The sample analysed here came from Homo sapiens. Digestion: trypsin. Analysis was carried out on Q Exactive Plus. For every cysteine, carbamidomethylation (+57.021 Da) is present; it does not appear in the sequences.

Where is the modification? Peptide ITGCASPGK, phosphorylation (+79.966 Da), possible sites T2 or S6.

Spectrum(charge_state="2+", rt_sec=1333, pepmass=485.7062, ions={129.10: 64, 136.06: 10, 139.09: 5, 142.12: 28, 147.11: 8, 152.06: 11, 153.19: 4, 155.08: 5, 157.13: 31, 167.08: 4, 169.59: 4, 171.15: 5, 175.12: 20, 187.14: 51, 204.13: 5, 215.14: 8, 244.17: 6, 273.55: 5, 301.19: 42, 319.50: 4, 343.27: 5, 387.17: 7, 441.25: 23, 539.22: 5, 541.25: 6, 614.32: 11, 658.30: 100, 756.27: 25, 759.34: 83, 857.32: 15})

It sits on S6: ITGCAS[+79.9663]PGK. Agreement with b2 at 215.14, y5 at 539.22 and y7 at 756.27 is found for S6 but not for T2.

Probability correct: 0.99
What each peak is:
129.10	y1-H2O
147.11	y1
155.08	int(PG)
187.14	a2
204.13	y2
215.14	b2
244.17	a3
301.19	y3
441.25	y5-H3PO4
539.22	y5
658.30	y7-H3PO4
756.27	y7
759.34	y8-H3PO4
857.32	y8